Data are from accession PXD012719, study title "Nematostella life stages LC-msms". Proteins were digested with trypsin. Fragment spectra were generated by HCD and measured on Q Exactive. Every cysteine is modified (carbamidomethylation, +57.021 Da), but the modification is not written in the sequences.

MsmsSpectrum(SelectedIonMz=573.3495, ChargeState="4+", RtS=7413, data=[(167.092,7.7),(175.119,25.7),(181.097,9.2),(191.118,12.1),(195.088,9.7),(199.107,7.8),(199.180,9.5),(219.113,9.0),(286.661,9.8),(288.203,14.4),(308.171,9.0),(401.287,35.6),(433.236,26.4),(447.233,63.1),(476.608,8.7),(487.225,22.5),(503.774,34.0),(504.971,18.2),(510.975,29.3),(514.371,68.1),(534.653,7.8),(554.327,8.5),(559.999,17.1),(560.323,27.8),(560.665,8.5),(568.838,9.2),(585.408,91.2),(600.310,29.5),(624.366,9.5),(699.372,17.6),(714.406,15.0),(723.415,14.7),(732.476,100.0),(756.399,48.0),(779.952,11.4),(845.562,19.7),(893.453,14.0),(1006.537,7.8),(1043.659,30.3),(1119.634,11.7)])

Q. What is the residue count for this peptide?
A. 20 residues long.

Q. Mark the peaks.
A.
ion	m/z
y6	732.48
y5	585.41
y4	514.37
b8++	447.23
b7	756.40
y3	401.29
b9++	503.77
y9	1043.66
b5	600.31
y1	175.12
b4	487.23
y7	845.56
b6	699.37
b13-H2O++	714.41
b13++	723.42
y2	288.20
b8	893.45
int. FA-CO	191.12
b10	1119.63
b14++	779.95
int. GH	195.09
b11++	624.37
int. PT-H2O	181.10
int. FA	219.11
int. GHI	308.17
b9	1006.54
int. PT	199.11
int. GH-CO	167.09

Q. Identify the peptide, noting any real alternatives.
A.
* DRNTIVGHILKPTIFALLLR 0.99

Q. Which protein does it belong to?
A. Uncharacterized protein (NEMVEDRAFT_v1g247592, A7SV43), residues 762 to 781.

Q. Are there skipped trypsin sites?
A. 1, C-terminal to R2.